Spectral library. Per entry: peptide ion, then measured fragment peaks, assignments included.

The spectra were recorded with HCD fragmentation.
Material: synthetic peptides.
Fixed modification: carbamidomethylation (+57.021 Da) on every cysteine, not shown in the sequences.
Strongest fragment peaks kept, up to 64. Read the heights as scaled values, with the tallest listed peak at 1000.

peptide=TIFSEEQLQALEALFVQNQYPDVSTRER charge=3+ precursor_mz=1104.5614
120.08 (123)(Imm-F) 187.14 (792)(a2) 215.14 (648)(b2) 235.11 (59)(int(FS))
317.19 (39) 346.14 (72)(int(FSE-H2O)) 362.21 (199)(b3) 364.15 (53)(int(FSE))
374.21 (35)(y6^2) 413.20 (32) 431.23 (42)(b4-H2O) 449.24 (64)(b4)
480.25 (204)(y8^2) 493.19 (85)(int(FSEE)) 542.26 (43) 550.29 (39)(a5)
560.27 (149)(b5-H2O) 561.78 (89)(y9^2) 578.28 (75)(b5) 621.25 (68)
682.83 (70)(y11^2) 689.32 (82)(b6-H2O) 707.32 (88)(b6) 734.34 (84)
746.86 (150)(y12^2) 747.41 (41)(y6) 796.40 (120)(y13^2) 817.37 (69)(b7-H2O)
835.38 (108)(b7) 862.40 (38) 869.93 (191)(y14^2) 926.47 (142)(y15^2)
930.46 (111)(b8-H2O) 948.47 (126)(b8) 955.15 (32) 961.99 (186)(y16^2)
1021.50 (55) 1026.51 (304)(y17^2) 1027.17 (60) 1033.18 (353)(y26^3)
1071.54 (38) 1076.53 (52)(b9) 1083.05 (370)(y18^2) 1092.55 (38)
1095.55 (73) 1098.55 (143)(parent-H2O^3) 1118.57 (669)(y19^2) 1147.56 (58)(b10)
1174.09 (159)(y20-NH3^2) 1182.60 (1000)(y20^2) 1205.60 (39) 1230.63 (44)(y21-NH3^2)
1239.14 (701)(y21^2) 1294.66 (101)(y22-NH3^2) 1303.17 (475)(y22^2) 1358.69 (36)(y23-H2O^2)
1359.19 (79)(y23-NH3^2) 1367.69 (640)(y23^2) 1432.22 (255)(y24^2) 1466.73 (43)(y25-H2O^2)
1475.73 (599)(y25^2) 1540.26 (47)(y26-H2O^2) 1540.76 (119)(y26-NH3^2) 1549.27 (631)(y26^2)
P(correct): 0.99

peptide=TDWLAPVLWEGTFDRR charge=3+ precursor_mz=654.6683
120.08 (111)(Imm-F) 129.07 (62) 129.10 (98) 130.07 (58)
132.08 (45) 136.08 (42) 141.10 (57)(int(AP-CO)) 147.11 (37)
157.13 (34) 159.09 (1000)(Imm-W) 169.10 (87)(int(AP)) 169.13 (199)(int(PV-CO))
170.06 (54) 171.08 (111) 175.12 (251)(y1) 187.09 (70)
189.09 (105)(a2) 197.13 (205)(int(PV)) 200.14 (30) 217.08 (118)(b2)
255.15 (79) 268.17 (90)(int(APV)) 272.18 (163)(int(WL-CO)) 274.12 (42)(int(DW-CO))
284.10 (36) 300.17 (107)(int(WL)) 302.11 (91)(int(DW)) 310.21 (136)(int(PVL))
313.21 (76)(y2-H2O) 314.19 (67)(y2-NH3) 331.22 (293)(y2) 353.26 (38)
371.21 (33)(int(WLA)) 376.20 (47)(y6^2) 381.25 (55)(int(LAPV)) 385.15 (51)(b3-H2O)
403.16 (121)(b3) 429.22 (29)(y3-NH3) 496.29 (30)(int(PVLW)) 533.76 (42)(y8^2)
590.30 (78)(y9^2) 625.34 (34)(int(PVLWE)) 639.84 (40)(y10^2) 679.35 (29)(y11-H2O^2)
679.85 (51)(y11-NH3^2) 688.36 (401)(y11^2) 691.36 (36) 715.37 (31)(y12-NH3^2)
723.88 (369)(y12^2) 733.38 (55)(y6-H2O) 734.36 (98)(y6-NH3) 751.39 (59)(y6)
780.42 (176)(y13^2) 863.40 (66)(y7-NH3) 873.46 (75)(y14^2) 910.40 (30)
1006.48 (43) 1048.51 (37)(y8-H2O) 1049.49 (98)(y8-NH3) 1066.51 (35)(y8)
1119.56 (39) 1162.57 (87)(y9-NH3) 1219.63 (36) 1290.66 (32)
P(correct): 0.99